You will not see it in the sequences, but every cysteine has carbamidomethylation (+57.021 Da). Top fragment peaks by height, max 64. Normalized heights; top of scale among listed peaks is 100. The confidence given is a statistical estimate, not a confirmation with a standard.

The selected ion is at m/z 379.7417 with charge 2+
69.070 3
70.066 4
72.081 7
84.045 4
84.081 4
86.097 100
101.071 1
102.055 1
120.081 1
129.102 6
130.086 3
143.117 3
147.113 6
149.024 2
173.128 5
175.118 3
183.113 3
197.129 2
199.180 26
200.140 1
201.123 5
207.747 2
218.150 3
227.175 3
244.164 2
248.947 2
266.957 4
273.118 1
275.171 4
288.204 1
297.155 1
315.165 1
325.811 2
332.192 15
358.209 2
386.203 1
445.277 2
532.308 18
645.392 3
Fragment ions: [(147.113, "y1"), (218.150, "y2"), (275.171, "y3"), (332.192, "y4"), (445.277, "y5"), (532.308, "y6"), (645.392, "y7"), (227.175, "b2"), (129.102, "y1-H2O"), (130.086, "y1-NH3"), (200.140, "y2-H2O"), (201.123, "y2-NH3"), (315.165, "y4-NH3"), (199.180, "a2"), (84.081, "K-NH3 immonium"), (86.097, "L/I immonium")]
Sequence: IISIGGAK
Assignment confidence: high
Theoretical neutral mass: 757.4698 Da
Explained intensity: 77%
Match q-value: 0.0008

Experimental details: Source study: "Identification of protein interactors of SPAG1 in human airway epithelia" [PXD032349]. Taxon: Homo sapiens. For digestion, trypsin was used. Instrument and fragmentation method: Q Exactive HF, HCD.